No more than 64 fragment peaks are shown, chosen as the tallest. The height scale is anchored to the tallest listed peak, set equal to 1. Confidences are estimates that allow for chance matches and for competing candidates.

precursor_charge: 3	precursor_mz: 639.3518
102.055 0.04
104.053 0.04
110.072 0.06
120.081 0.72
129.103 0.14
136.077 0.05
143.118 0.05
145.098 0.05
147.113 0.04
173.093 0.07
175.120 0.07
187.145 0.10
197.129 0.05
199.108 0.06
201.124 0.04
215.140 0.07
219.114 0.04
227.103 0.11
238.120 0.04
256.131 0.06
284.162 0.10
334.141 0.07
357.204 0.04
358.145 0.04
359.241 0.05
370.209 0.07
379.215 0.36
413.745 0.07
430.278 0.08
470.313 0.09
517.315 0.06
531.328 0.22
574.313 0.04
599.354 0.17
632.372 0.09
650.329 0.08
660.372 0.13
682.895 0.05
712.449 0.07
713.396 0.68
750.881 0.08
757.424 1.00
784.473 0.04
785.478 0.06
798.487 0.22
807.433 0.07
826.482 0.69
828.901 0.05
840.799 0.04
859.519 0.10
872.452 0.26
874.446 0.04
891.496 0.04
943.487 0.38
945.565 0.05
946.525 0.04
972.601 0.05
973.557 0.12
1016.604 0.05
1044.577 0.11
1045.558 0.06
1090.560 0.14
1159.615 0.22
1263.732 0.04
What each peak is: y1 +R = 175.120, y3 +LA = 359.241, y4 +A = 430.278, y5 +T = 531.328, y6 +E = 660.372, y7 +P = 757.424, y7++ = 379.215, y8 +D = 872.452, y9 +A = 943.487, y10 +F = 1090.560, b4 = 470.313, b5 +E = 599.354, b6 +N = 713.396, b6++ = 357.204, b7 +L = 826.482, b7++ = 413.745, b8 +F = 973.557, b9 +A = 1044.577, b10 +D = 1159.615, y7-H2O++ = 370.209, a7 = 798.487, int PE-CO = 199.108, int LS = 201.124, int FA = 219.114, int PE = 227.103, int FAD = 334.141, Imm-E = 102.055, Imm-F = 120.081
Candidates: {"RLSLENLFADPETALAR": "high, 99%"}
Modified residues: none
Elemental formula: C84H138N24O27
Calculated mass: 1915.0163 Da
Mass error: +9.0 ppm
Precursor neutral mass: 1915.034 Da
Order not shown by the fragments: R1-L4, L15-A16
Likely also present: ATTILTAVADDVKAEDIVTPGHIFPLRAQK (5+, m/z 638.96): y1 = 147.113, b2 = 173.093, y6 = 712.449, y7 = 859.519, y8 = 972.601, y11 = 1263.732

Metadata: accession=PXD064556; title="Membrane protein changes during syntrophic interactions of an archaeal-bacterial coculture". Species listed for the study: Nitratidesulfovibrio vulgaris str. Hildenborough and Methanococcus maripaludis S2. Sample details: material: whole cells; medium: CCMA medium, anaerobic, 37 °C; time: stationary phase. Proteolytic enzyme: trypsin. Spectra from Orbitrap Exploris 480, fragmentation method HCD.